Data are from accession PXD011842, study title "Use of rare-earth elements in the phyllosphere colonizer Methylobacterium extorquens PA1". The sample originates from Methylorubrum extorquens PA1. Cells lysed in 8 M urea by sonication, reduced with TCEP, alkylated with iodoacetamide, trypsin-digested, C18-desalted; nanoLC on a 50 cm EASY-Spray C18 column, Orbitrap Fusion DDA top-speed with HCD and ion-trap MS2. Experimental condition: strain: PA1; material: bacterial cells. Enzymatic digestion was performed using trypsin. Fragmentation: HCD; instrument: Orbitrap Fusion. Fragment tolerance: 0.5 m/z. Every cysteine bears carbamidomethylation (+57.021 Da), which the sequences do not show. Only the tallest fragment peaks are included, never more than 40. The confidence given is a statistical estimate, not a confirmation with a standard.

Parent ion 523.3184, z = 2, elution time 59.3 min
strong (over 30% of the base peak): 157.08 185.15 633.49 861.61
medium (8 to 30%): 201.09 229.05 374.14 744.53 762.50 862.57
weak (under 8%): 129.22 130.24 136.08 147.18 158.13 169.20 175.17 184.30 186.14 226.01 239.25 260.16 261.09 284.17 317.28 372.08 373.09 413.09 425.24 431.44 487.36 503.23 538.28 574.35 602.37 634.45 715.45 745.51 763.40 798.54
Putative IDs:
- AIVEPYILK 0.99
Mods: none
Formula: C51H84N10O13
Theoretical neutral mass: 1044.6219 Da
Share of listed intensity explained: 76%
Bonds covered: 5 of 8
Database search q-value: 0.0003
Protein match: S-adenosylmethionine synthase (metK, A9W731)
Location: 207-215
Peak identities:
* 157.08 = a2
* 633.49 = y5
* 861.61 = y7
* 185.15 = b2
* 762.50 = y6
* 744.53 = y6-H2O
* 862.57 = y7 isotope
* 634.45 = y5 isotope
* 129.22 = y1-H2O
* 317.28 = y5 2+
* 284.17 = b3
* 763.40 = y6 isotope
* 260.16 = y2
* 147.18 = y1
* 136.08 = Y immonium
* 431.44 = y7 2+